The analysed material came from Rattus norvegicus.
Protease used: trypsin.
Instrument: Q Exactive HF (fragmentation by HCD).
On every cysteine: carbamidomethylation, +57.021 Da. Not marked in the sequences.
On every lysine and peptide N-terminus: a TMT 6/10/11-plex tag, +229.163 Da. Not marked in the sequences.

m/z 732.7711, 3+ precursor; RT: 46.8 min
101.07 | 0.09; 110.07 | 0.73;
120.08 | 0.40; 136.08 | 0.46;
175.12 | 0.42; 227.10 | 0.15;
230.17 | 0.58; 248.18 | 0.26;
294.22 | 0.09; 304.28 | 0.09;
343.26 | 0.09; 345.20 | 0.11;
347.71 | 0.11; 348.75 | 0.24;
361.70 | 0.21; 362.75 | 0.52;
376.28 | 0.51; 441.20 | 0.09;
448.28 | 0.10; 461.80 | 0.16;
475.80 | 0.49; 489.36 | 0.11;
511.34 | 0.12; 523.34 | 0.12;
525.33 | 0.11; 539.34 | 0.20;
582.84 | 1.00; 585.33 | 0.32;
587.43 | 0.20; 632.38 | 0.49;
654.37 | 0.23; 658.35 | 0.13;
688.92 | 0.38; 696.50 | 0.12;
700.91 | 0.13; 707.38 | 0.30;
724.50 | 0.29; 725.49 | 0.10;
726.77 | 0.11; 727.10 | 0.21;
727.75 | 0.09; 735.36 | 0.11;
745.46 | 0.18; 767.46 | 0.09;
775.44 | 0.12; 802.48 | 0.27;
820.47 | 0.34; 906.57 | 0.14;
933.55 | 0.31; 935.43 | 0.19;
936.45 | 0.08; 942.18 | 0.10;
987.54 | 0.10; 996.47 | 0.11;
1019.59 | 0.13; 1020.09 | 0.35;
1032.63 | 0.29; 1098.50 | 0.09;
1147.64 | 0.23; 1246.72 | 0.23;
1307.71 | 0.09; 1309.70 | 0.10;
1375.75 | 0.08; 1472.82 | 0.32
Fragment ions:
m/z 582.84: b6^2
m/z 110.07: H immonium
m/z 230.17: cleaved tag
m/z 362.75: b2^2
m/z 632.38: b7^2
m/z 475.80: b4^2
m/z 175.12: y1
m/z 120.08: F immonium
m/z 688.92: b8^2
m/z 820.47: y7
m/z 1472.82: y13
m/z 933.55: y8
m/z 707.38: y6
m/z 1032.63: y9
m/z 802.48: b10^2
m/z 1246.72: y11
m/z 1147.64: y10
m/z 727.10: prec-NH3^3
m/z 587.43: b1
m/z 745.46: b9^2
m/z 227.10: internal PE
m/z 696.50: a2
m/z 726.77: prec-H2O^3
m/z 525.33: b5^2
m/z 294.22: b1^2
m/z 441.20: internal PEVD
m/z 1375.75: y12
Proposed sequence: KHPEVDVLINFASLR
Est. probability: 99%
Calculated mass: 2195.2832 Da
Precursor mass error: +3.8 ppm
Intensity explained: 59%
Backbone bonds with an ion: 11 of 14
Species: Rattus norvegicus
Precursor neutral mass: 2195.291 Da